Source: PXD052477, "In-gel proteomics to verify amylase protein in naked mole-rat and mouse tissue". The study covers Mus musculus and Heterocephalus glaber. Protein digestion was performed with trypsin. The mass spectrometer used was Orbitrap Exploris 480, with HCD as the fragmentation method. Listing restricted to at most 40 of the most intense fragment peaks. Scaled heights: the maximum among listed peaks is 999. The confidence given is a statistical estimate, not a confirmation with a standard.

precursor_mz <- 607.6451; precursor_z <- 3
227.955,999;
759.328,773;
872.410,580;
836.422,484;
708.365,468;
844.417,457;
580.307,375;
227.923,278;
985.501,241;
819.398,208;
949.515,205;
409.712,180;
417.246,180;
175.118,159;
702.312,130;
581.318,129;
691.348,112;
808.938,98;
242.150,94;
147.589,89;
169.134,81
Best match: SREEAEGILQQYIER
Match confidence: 99%
Modified residues: none | Chemical formula: C77H125N23O28 | Calculated monoisotopic mass: 1819.9064 Da | Share of listed intensity explained: 74% | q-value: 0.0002 | Residues the ladder does not order: S1-E6, I13-E14
Ion assignments:
227.955,999 = unassigned;
759.328,773 = b7;
872.410,580 = b8;
836.422,484 = y6;
708.365,468 = y5;
844.417,457 = a8;
580.307,375 = y4;
227.923,278 = unassigned;
985.501,241 = b9;
819.398,208 = y6-NH3;
949.515,205 = y7;
409.712,180 = y6-H2O^2;
417.246,180 = y3;
175.118,159 = y1;
702.312,130 = b6;
581.318,129 = unassigned;
691.348,112 = y5-NH3;
808.938,98 = unassigned;
242.150,94 = internal LQ;
147.589,89 = unassigned;
169.134,81 = unassigned